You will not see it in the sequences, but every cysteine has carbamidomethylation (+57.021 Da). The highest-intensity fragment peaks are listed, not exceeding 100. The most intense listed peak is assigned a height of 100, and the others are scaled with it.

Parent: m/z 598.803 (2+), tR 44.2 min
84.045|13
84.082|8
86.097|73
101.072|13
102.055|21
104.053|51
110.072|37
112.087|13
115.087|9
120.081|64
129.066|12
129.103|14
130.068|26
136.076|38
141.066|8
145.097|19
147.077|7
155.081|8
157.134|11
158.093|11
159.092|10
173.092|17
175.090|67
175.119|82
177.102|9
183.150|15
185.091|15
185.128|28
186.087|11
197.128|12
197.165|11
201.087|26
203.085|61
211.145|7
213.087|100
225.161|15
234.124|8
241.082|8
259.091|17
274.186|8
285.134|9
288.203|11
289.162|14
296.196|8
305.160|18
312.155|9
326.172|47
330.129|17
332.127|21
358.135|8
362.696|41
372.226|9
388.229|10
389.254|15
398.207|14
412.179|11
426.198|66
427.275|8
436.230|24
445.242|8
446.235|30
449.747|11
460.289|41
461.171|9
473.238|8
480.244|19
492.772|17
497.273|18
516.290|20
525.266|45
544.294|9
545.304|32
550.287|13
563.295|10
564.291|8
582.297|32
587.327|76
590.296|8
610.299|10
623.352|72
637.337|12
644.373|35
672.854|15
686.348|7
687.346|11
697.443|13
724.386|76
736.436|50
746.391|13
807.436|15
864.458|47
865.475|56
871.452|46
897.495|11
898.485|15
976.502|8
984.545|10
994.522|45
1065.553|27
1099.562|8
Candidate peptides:
1) MAEELYATLR (99%)
PTMs: none | Intensity explained: 35% | Bonds covered: 9 of 9 | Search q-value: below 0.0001 | Source protein: Peptidyl-prolyl cis-trans isomerase (fkpA, Q0RB00) | Position in protein: 1-10 | Precursor neutral mass: 1195.591 Da | Order not shown by the fragments: none
Explained peaks:
m/z 84.045: immonium E-H2O
m/z 86.097: immonium L/I
m/z 102.055: immonium E
m/z 104.053: immonium M
m/z 112.087: immonium R-NH3
m/z 136.076: immonium Y
m/z 158.093: y1-NH3
m/z 175.090: a2
m/z 175.119: y1
m/z 203.085: b2
m/z 288.203: y2
m/z 330.129: int AEE
m/z 332.127: b3
m/z 372.226: y3-NH3
m/z 389.254: y3
m/z 460.289: y4
m/z 461.171: b4
m/z 590.296: precursor-NH3(2+)
m/z 623.352: y5
m/z 736.436: y6
m/z 865.475: y7
m/z 976.502: y8-H2O
m/z 994.522: y8
m/z 1065.553: y9
Another precursor seems to contribute: AGGFGYVVGVDR (2+, m/z 598.81): b2 129.066, b3 186.087, y4 446.235, y5 545.304, y6 644.373, y7 807.436, y8 864.458

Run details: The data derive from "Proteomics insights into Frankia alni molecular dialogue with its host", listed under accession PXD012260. Sample species: Frankia alni ACN14a. The sample: strain: ACN14a. Digestion protease: trypsin. Instrument for these spectra: Q Exactive.